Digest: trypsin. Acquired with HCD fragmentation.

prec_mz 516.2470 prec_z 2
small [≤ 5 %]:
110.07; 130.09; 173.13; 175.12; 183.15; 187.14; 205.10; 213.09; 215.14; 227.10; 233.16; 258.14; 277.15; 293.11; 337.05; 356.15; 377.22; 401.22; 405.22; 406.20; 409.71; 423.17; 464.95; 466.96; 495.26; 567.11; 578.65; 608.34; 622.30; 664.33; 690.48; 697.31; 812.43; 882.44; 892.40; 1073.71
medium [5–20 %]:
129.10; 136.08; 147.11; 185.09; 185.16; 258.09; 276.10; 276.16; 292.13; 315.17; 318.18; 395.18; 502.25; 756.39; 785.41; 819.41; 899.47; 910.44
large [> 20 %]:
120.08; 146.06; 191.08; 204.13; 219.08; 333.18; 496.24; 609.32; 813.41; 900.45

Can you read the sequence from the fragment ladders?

Given a precursor m/z of 516.2470 and a charge of 2+, the neutral mass equals 1030.479 Da.

The y series is read from the C-terminus and starts from water plus a proton (19.018):
y1 147.11: +128.09 = K
y2 204.13: +57.02 = G
y3 333.18: +129.05 = a gap consistent with E
y4 496.24: +163.06 = Y
y5 609.32: +113.08 = L/I
y6 756.39: +147.07 = F
y7 813.41: +57.02 = G
y8 900.45: +87.04 = S
Taking the last y ion from MH+ leaves 131.04 = M

b series, reading in from the N-terminus, initial value a proton (1.007):
b2 219.08: +218.07 = a gap, perhaps A + M(+15.99), or M + S
b3 276.10: +57.02 = G
b4 423.17: +147.07 = F

Sequence with mass gaps: MSGFLY[gap 129.05]GK. I and L are not distinguished.

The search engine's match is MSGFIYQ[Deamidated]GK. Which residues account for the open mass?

Q[Deamidated] weighs 129.043, for the gap of 129.05.
Its calculated mass is 1030.479 Da, and the precursor gives 1030.479.

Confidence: very strong, 99%
What each peak is: F immonium 120.08, y1-H2O 129.10, y1-NH3 130.09, Y immonium 136.08, y1 147.11, a2 191.08, y2 204.13, internal GF 205.10, b2 219.08, b3-H2O 258.09, b3 276.10, internal IY 277.15, internal SGF 292.13, internal YQ[Deamidated] 293.11, y3-H2O 315.17, internal GFI 318.18, y3 333.18, a4 395.18, internal SGFI 405.22, internal IYQ[Deamidated] 406.20, b4 423.17, y4 496.24, y5 609.32, y6 756.39, y7 813.41, y8-H2O 882.44, y8 900.45